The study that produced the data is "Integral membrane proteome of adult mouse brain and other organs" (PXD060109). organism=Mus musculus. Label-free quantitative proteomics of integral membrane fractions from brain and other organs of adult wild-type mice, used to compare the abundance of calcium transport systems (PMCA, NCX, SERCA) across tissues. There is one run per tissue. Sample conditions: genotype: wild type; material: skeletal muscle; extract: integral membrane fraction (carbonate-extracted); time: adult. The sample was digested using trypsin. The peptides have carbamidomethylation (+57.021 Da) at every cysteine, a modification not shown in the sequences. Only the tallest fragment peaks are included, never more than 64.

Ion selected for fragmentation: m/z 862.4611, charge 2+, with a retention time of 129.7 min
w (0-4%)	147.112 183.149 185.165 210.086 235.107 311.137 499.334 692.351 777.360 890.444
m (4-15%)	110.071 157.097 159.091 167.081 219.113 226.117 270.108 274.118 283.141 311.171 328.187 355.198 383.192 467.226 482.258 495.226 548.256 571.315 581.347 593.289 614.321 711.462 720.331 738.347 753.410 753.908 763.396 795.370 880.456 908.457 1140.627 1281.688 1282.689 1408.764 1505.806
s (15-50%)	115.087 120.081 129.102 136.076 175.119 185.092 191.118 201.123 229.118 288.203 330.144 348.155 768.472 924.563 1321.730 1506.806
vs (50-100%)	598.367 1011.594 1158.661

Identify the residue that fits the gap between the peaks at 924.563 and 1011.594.
The residue matching the gap of 87.031 is serine (S), residue mass 87.032.

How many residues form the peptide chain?
Peptide length = 15 residues.

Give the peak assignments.
y5: 598.37
y9: 1011.59
y10: 1158.66
y7: 768.47
Imm-F: 120.08
Imm-Y: 136.08
internal-PS: 185.09
internal-PSY-H2O: 330.14
y1: 175.12
a2: 191.12
internal-PSY: 348.16
y8: 924.56
y11: 1321.73
y13 isotope: 1506.81
y2: 288.20
y12: 1408.76
y13++ isotope: 753.91
internal-PS-H2O: 167.08
y13++: 753.41
y13: 1505.81
internal-PS-CO: 157.10
internal-FPSY: 495.23
b2: 219.11
internal-PNV: 311.17
internal-PSYFSK(+27.99): 738.35
internal-YF: 311.14
internal-FS: 235.11

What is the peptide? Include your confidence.
AFPSYFSK(+27.99)GIPNVLR
Match probability: 90%
Competing matches: none close

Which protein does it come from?
Cytochrome b-c1 complex subunit 8 (Uqcrq, Q9CQ69), residues 26 to 40.

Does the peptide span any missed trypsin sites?
Missed sites: 0.

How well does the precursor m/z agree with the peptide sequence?
The mass error is -1.0 ppm, as the calculated m/z is 862.4619.

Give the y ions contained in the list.
y1, y2, y5, y7, y8, y9, y10, y11, y12 and y13.